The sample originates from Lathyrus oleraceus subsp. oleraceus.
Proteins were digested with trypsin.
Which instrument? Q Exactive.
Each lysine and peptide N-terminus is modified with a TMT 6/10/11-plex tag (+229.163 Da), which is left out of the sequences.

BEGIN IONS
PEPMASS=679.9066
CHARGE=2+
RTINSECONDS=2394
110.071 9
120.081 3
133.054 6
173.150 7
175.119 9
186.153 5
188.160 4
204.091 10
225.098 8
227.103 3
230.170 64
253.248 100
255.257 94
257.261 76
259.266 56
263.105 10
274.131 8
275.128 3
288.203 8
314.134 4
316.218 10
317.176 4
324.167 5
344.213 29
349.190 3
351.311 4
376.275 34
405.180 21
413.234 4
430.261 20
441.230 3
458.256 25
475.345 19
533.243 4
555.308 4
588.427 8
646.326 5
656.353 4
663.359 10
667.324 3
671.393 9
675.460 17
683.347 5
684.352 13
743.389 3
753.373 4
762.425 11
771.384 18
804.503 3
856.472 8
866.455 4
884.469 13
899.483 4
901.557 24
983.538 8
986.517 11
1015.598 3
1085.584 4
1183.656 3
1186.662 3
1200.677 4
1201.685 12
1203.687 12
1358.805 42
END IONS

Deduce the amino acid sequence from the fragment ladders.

Precursor m/z = 679.9066, charge = 2+, neutral mass = 1357.799 Da.

y ladder (C-terminus first), start = water + proton (19.018):
y1 376.275: +357.257 = K(+229.16)
y2 475.345: +99.070 = V
y3 588.427: +113.082 = L/I
y4 675.460: +87.033 = S
y5 804.503: +129.043 = E
y6 901.557: +97.054 = P
y7 1015.598: +114.041 = N
From the last y ion up to MH+: 343.21 = N with the terminal +229.16

We read the b series from the N-terminus, starting from a proton (1.007):
b1 344.213: +343.206 = N with the terminal +229.16
b2 458.256: +114.043 = N
b3 555.308: +97.052 = P
b4 684.352: +129.044 = E
b5 771.384: +87.032 = S
b6 884.469: +113.085 = L/I
b7 983.538: +99.069 = V
Step from the last b ion to MH+ less water: 357.26 = K(+229.16)

For the matched peptide, NNPESLVK, the calculated mass is 1357.797 Da. The steps do not tell L from I, so the letters chosen there are not shown by the ladders.

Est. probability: 99%
What each peak is: 376.28 y1 +K; 475.35 y2 +V; 588.43 y3 +L; 675.46 y4 +S; 804.50 y5 +E; 901.56 y6 +P; 1015.60 y7 +N; 344.21 b1 +N; 458.26 b2 +N; 555.31 b3 +P; 684.35 b4 +E; 771.38 b5 +S; 884.47 b6 +L; 983.54 b7 +V; 441.23 b2-NH3; 667.32 b4-NH3; 753.37 b5-H2O; 866.46 b6-H2O; 316.22 a1; 430.26 a2; 656.35 a4; 743.39 a5; 856.47 a6; 671.39 prec-NH3^2+; 1358.81 prec; 314.13 internal PES; 230.17 whole tag